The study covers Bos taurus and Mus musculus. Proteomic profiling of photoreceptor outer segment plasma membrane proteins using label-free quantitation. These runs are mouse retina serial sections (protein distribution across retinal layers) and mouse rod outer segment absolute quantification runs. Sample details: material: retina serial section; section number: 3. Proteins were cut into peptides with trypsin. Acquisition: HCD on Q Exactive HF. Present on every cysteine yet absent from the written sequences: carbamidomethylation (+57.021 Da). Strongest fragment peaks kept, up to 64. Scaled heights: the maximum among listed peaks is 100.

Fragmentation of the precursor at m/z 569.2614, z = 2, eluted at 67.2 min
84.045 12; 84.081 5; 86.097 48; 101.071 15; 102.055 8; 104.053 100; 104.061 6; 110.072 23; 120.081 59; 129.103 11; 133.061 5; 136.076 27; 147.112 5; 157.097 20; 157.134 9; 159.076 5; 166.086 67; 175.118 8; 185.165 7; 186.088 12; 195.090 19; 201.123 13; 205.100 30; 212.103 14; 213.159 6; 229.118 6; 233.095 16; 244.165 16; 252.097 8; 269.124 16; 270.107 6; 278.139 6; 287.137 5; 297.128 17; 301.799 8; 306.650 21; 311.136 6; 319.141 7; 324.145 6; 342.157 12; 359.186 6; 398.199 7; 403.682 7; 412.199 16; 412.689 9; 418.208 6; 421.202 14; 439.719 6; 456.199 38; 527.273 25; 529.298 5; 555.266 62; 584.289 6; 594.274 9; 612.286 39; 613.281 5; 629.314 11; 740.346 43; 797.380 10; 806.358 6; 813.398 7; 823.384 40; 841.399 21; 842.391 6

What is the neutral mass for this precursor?
The m/z less the proton mass (1.00728), all multiplied by 2, is 1136.508 Da.

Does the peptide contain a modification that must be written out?
No, none to report.

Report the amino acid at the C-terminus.
Phenylalanine (F).

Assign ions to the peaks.
m/z 104.053: immonium M
m/z 166.086: y1
m/z 555.266: b5
m/z 120.081: immonium F
m/z 740.346: b7
m/z 823.384: b8-H2O
m/z 612.286: b6
m/z 456.199: b4
m/z 205.100: int TM-CO
m/z 527.273: a5
m/z 110.072: immonium H
m/z 306.650: b6++
m/z 841.399: b8
m/z 157.097: int VG
m/z 195.090: b2
m/z 297.128: y2
m/z 412.199: b8-H2O++
m/z 269.124: int GQT-H2O
m/z 233.095: int TM
m/z 101.071: immonium Q
m/z 421.202: b8++
m/z 186.088: int GQ
m/z 342.157: b3
m/z 84.045: immonium Q-NH3
m/z 129.103: int VG-CO
m/z 594.274: b6-H2O
m/z 412.689: b8-NH3++
m/z 813.398: a8
m/z 319.141: int GFN
m/z 278.139: b5++
m/z 324.145: b3-H2O
m/z 418.208: int GFNV
m/z 287.137: int GQT

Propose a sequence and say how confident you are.
- HGFNVGQTMF, 0.99

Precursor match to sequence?
Calc. m/z 569.2609, error +0.8 ppm.

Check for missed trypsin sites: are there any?
The peptide contains none.